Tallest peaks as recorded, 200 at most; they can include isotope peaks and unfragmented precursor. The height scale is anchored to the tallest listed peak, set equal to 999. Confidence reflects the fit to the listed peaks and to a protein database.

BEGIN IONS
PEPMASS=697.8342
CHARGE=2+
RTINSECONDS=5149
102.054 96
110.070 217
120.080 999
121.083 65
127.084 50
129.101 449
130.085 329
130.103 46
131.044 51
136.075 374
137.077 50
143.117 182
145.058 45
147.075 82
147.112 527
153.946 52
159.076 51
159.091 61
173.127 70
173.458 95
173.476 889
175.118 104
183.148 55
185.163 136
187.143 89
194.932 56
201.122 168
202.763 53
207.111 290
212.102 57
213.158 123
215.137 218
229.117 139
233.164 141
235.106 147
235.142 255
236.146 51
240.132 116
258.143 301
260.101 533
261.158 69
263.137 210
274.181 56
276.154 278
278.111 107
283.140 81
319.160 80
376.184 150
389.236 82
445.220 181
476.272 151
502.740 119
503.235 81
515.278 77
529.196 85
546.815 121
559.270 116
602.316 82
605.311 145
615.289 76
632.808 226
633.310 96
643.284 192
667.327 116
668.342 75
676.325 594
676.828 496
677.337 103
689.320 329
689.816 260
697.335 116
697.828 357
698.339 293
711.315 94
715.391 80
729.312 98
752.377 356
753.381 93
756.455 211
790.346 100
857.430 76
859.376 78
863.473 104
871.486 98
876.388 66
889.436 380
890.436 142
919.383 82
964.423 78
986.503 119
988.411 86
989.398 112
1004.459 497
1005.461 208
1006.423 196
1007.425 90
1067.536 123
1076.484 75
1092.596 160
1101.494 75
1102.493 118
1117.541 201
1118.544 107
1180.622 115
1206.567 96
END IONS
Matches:
#1 (carb)-SFLDHFESLEK [probable]
Calculated monoisotopic mass: 1393.6514 Da
Share of listed intensity explained: 54%
Backbone bonds with an ion: 10 of 10
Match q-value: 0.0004
Protein's organism: Labeo rohita
Observed mass: 1393.654 Da
Stretches of unproven order: none
Explained peaks:
F immonium 120.08
b2-H2O 260.10
y1 147.11
y8 1004.46
y1-H2O 129.10
y7 889.44
prec++ 697.83
y6 752.38
y1-NH3 130.09
prec-NH3++ 689.32
y2-H2O 258.14
y2 276.15
prec-NH3++ M+1 689.82
y10++ 632.81
H immonium 110.07
y8 M+1 1005.46
y9 1117.54
b8 1006.42
b5 643.28
y7++ 445.22
int SL 201.12
y4 476.27
int FLD 376.18
y5 605.31
y7 M+1 890.44
int FL-CO 233.16
int LD 229.12
y8++ 502.74
y9++ 559.27
y9 M+1 1118.54
b2 278.11
b6 790.35
y10++ M+1 633.31
E immonium 102.05
y6 M+1 753.38
b8 M+1 1007.43
b8-H2O 988.41
b7 919.38
y3 389.24
b9-H2O 1101.49
int SL-CO 173.13
int FL 261.16
F immonium M+1 121.08
b1 131.04
y1-H2O M+1 130.10

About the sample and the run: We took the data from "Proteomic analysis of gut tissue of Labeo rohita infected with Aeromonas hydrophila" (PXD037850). The origin of the sample is Labeo rohita. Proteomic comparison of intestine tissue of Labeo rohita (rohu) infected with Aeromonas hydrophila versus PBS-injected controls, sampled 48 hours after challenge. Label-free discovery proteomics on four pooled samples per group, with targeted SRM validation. Sample conditions: material: intestine tissue; treatment: vehicle (PBS injection); time: 48 hours post infection. Protease for the digest: trypsin. Instrument = Orbitrap Fusion; fragmentation = HCD.